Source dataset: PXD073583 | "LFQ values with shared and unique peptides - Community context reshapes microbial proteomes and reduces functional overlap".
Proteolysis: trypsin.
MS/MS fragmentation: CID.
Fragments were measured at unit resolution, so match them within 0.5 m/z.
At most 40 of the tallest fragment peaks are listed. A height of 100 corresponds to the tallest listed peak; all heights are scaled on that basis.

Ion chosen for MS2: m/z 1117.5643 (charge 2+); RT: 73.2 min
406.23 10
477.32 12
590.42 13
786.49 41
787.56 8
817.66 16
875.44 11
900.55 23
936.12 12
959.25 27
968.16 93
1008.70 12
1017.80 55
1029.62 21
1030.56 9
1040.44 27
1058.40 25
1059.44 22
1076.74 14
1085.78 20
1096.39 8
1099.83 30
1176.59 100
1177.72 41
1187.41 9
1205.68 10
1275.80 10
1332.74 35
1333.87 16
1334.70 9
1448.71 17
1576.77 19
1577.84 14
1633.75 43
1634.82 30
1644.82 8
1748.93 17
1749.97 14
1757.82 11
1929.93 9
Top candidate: TVVWN(deam)GPM(ox)GVFENPVLATGTK
Match confidence: fairly confident
Modifications: deamidation on N5 and oxidation on M8; Share of listed intensity explained: 86%; Organism: Butyrivibrio fibrisolvens; Precursor neutral mass: 2233.114 Da
Assignments:
1176.59  y11+
968.16  y18++
1017.80  y19++
1633.75  y16+
1177.72  y11+ isotope
786.49  y8+
1332.74  y13+
1634.82  y16+ isotope
1040.44  b10-H2O+
959.25  b9+ or y18-H2O++
1058.40  b10+
900.55  y9+
1029.62  y10+
1576.77  y15+
1748.93  y17+
1448.71  b13+
817.66  y16++
1333.87  y13+ isotope
1577.84  y15+ isotope
1749.97  y17+ isotope
590.42  y6+
1008.70  y19-H2O++
477.32  y5+
1757.82  b16+
1205.68  b11+
1275.80  y12+
406.23  y4+
1929.93  b18+
1030.56  y10+ isotope
1187.41  b11-H2O+
787.56  y8+ isotope
1644.82  b15+